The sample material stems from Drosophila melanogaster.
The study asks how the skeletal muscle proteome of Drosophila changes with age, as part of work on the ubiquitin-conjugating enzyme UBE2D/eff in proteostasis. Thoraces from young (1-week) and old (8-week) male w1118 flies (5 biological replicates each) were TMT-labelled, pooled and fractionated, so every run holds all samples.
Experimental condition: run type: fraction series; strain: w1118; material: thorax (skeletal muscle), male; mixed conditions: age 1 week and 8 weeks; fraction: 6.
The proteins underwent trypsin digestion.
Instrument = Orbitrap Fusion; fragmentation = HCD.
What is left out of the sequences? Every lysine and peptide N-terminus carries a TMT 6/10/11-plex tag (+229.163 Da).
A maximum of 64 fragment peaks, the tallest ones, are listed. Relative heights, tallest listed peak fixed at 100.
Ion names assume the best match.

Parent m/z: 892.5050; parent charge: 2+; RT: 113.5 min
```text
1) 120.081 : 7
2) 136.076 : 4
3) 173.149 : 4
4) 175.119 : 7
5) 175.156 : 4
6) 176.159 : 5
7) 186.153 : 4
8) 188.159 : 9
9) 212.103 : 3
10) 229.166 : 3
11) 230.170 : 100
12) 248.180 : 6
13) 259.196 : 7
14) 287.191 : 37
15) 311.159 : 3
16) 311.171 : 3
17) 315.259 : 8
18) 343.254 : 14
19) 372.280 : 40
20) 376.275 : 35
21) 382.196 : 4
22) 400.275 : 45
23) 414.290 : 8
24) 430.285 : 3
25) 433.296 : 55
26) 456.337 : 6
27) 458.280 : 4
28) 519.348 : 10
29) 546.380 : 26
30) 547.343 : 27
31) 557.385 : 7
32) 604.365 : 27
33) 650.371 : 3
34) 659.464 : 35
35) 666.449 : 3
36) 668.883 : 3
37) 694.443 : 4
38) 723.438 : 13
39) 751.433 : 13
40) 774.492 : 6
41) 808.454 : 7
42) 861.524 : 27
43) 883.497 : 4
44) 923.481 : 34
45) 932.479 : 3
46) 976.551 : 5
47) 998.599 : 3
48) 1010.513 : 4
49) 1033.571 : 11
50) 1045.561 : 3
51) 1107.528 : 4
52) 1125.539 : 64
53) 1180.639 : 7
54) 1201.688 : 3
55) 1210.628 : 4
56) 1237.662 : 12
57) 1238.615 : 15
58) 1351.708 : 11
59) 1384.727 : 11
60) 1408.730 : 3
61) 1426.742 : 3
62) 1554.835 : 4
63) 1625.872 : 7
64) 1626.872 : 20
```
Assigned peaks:
230.170,whole tag
1125.539,b(9)
433.296,y(2)
400.275,b(2)
372.280,a(2)
287.191,b(1)
376.275,y(1)
659.464,y(4)
923.481,b(7)
547.343,b(3)
861.524,y(6)
604.365,b(4)
546.380,y(3)
1238.615,b(10)
751.433,b(5)
723.438,a(5)
1237.662,y(10)
1033.571,y(8)
1351.708,b(11)
1384.727,y(11)
519.348,a(3)
120.081,imm. F
808.454,b(6)
1180.639,y(9)
259.196,a(1)
774.492,y(5)
976.551,y(7)
883.497,p-H2O(2+)
1107.528,b(9)-H2O
1210.628,a(10)
1010.513,b(8)
1408.730,b(12)
Hits:
* GIFGFGDSDIIGK [99%]
PTMs: only the fixed ones; Formula: C77[13C]8H132N16[15N]2O23; Monoisotopic mass: 1782.9922 Da; Mass error: +1.8 ppm; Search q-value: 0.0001; Species: Drosophila melanogaster; Measured neutral mass: 1782.995 Da; Order not fixed by the main ion series: none